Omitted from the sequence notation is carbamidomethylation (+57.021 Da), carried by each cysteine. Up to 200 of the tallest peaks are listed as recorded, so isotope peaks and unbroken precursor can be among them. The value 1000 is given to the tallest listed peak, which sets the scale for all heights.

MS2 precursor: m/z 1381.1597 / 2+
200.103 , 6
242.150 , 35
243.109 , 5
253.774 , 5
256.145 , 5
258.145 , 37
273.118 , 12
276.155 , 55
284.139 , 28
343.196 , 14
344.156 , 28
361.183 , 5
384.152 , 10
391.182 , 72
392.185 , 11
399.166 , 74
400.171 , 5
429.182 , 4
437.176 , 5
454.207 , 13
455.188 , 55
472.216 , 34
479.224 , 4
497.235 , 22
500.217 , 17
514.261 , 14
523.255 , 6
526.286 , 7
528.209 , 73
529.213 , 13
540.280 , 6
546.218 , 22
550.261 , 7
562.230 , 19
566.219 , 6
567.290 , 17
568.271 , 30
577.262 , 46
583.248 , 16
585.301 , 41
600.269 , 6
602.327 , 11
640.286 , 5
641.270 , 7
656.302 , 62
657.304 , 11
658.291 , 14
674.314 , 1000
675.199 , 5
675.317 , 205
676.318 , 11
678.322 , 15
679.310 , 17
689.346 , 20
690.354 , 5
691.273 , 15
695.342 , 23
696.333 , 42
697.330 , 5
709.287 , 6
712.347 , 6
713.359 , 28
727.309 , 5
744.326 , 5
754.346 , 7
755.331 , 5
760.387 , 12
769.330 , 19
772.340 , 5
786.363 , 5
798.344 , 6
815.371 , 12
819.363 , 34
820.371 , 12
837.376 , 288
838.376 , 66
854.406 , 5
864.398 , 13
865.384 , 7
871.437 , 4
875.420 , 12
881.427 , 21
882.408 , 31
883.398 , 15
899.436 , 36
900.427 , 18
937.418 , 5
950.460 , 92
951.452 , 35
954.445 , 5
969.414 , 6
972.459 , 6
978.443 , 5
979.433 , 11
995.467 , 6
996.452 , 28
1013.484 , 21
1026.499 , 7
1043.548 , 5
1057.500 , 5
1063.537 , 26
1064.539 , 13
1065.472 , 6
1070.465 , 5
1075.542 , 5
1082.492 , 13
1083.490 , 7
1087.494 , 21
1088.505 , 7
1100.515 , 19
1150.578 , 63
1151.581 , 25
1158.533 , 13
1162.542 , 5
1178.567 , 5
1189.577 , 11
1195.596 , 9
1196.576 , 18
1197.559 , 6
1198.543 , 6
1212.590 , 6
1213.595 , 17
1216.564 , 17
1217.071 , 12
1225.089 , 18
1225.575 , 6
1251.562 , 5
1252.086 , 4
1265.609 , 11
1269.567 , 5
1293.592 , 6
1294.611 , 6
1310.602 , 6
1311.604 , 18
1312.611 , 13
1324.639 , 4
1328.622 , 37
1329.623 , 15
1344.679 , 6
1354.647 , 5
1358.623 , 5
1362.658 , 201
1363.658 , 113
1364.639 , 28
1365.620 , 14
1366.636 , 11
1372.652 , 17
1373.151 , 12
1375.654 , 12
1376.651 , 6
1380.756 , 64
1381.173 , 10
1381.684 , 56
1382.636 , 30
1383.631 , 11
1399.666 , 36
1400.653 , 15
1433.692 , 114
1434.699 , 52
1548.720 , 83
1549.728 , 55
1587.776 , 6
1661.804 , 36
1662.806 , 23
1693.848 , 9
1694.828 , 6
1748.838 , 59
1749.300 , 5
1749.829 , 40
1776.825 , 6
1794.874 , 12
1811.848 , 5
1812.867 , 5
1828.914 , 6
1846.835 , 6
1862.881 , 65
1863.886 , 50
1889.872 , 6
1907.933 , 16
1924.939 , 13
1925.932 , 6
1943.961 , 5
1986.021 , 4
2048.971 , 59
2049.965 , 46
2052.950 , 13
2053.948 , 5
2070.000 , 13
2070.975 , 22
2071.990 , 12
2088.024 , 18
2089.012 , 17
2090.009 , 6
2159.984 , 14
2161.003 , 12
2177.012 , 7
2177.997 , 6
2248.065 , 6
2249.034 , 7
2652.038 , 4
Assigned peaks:
| m/z | ion |
|---|---|
| 276.16 | y2 |
| 391.18 | y3 |
| 577.26 | y4 |
| 674.31 | y5 |
| 837.38 | y6 |
| 950.46 | y7 |
| 1063.54 | y8 |
| 1150.58 | y9 |
| 1265.61 | y10 |
| 1362.66 | y11 |
| 1433.69 | y12 |
| 1548.72 | y13 |
| 1661.80 | y14 |
| 1748.84 | y15 |
| 1862.88 | y16 |
| 2048.97 | y17 |
| 2177.01 | y18 |
| 2248.07 | y19 |
| 242.15 | b2 |
| 343.20 | b3 |
| 514.26 | b5 |
| 585.30 | b6 |
| 713.36 | b7 |
| 899.44 | b8 |
| 1013.48 | b9 |
| 1100.52 | b10 |
| 1213.60 | b11 |
| 1328.62 | b12 |
| 1399.67 | b13 |
| 1811.85 | b17 |
| 1924.94 | b18 |
| 258.15 | y2-H2O |
| 656.30 | y5-H2O |
| 819.36 | y6-H2O |
| 2159.98 | y18-NH3 |
| 497.24 | b5-NH3 |
| 567.29 | b6-H2O |
| 568.27 | b6-NH3 |
| 695.34 | b7-H2O |
| 696.33 | b7-NH3 |
| 881.43 | b8-H2O |
| 882.41 | b8-NH3 |
| 995.47 | b9-H2O |
| 996.45 | b9-NH3 |
| 1082.49 | b10-H2O |
| 1196.58 | b11-NH3 |
| 1310.60 | b12-H2O |
| 1311.60 | b12-NH3 |
| 2070.00 | b19-H2O |
| 2070.98 | b19-NH3 |
| 871.44 | a8 |
| 1372.65 | p-NH3 2+ |
| 200.10 | AQ internal |
| 243.11 | GNA internal |
| 256.15 | PW-CO internal |
| 273.12 | TGN internal |
| 284.14 | PW internal |
| 344.16 | TGNA internal |
| 399.17 | PWD internal |
| 526.29 | PDSLL internal |
| 528.21 | PWDE internal |
| 562.23 | YPWD internal |
| 689.35 | PDSLLY internal |
| 392.19 | y3 isotope |
| 400.17 | PWD internal isotope |
| 529.21 | PWDE internal isotope |
| 657.30 | y5-H2O isotope |
| 675.32 | y5 isotope |
| 676.32 | y5 2nd isotope |
| 690.35 | PDSLLY internal isotope |
| 697.33 | b7-NH3 isotope |
| 820.37 | y6-H2O isotope |
| 838.38 | y6 isotope |
| 1064.54 | y8 isotope |
| 1083.49 | b10-H2O isotope |
| 1151.58 | y9 isotope |
| 1312.61 | b12-NH3 isotope |
| 1329.62 | b12 isotope |
| 1363.66 | y11 isotope |
| 1373.15 | p-NH3 2+ isotope |
| 1434.70 | y12 isotope |
| 1549.73 | y13 isotope |
| 1662.81 | y14 isotope |
| 1749.83 | y15 isotope |
| 1812.87 | b17 isotope |
| 1863.89 | y16 isotope |
| 1925.93 | b18 isotope |
| 2049.97 | y17 isotope |
| 2071.99 | b19-NH3 isotope |
| 2161.00 | y18-NH3 isotope |
Sequence: IQTGNAQWNSLDAPDSLLYPWDEK
Estimated confidence: 0.95
Formula: C124H181N31O41 | Mass error: +0.6 ppm | Intensity explained: 78% | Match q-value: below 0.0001 | Source protein: Cytoplasmic aconitate hydratase (NEMVEDRAFT_v1g93721, A7RU37) | Protein positions: 589-612 | Measured neutral mass: 2760.305 Da | Order not fixed by the main ion series: I1-Q2, G4-N5, E23-K24

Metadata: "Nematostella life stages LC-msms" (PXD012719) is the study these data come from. Derived from Nematostella vectensis. Enzymatic digestion was performed using trypsin. Run on Q Exactive, fragmented with HCD.